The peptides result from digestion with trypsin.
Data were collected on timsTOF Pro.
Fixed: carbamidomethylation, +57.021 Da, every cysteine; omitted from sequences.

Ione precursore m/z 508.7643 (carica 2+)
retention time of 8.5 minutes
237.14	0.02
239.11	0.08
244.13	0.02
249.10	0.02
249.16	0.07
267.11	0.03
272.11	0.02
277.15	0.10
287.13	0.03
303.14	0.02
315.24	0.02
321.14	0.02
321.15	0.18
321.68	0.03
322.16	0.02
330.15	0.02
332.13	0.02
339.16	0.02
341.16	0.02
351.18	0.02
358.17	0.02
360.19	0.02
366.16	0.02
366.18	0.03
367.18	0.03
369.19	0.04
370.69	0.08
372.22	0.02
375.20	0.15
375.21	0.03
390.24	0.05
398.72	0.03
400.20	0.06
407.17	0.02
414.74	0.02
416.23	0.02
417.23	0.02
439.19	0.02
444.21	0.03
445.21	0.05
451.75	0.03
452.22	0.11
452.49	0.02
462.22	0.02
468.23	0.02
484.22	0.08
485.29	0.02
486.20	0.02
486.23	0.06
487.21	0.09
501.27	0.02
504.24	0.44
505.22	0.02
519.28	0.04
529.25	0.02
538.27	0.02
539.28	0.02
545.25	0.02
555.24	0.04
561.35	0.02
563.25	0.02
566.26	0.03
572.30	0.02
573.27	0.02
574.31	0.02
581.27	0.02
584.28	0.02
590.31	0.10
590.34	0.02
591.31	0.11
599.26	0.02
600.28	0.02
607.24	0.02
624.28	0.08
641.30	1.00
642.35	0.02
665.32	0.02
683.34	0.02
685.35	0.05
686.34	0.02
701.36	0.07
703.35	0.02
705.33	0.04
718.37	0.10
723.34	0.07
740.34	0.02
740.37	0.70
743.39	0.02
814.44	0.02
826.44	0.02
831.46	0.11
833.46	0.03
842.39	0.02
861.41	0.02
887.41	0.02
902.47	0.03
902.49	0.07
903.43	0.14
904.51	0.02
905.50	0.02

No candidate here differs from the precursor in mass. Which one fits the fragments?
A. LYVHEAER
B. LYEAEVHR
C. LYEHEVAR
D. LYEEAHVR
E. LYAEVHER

A - LYVHEAER. b and y ions matched in the spectrum: 10 for A, 7 for B, 6 for C, 6 for D and 6 for E.

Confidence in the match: 99%
Ion assignments:
m/z 641.30: y5
m/z 740.37: y6
m/z 504.24: y4
m/z 321.15: y5++
m/z 375.20: y3
m/z 903.43: y7
m/z 452.22: y7++
m/z 277.15: b2
m/z 487.21: y4-NH3
m/z 370.69: y6++
m/z 624.28: y5-NH3
m/z 249.16: a2
m/z 723.34: y6-NH3
m/z 486.23: y4-H2O
m/z 400.20: int YVH
m/z 267.11: int HE
m/z 287.13: y2-NH3
m/z 237.14: int VH
m/z 358.17: y3-NH3
m/z 842.39: b7
m/z 249.10: int HE-H2O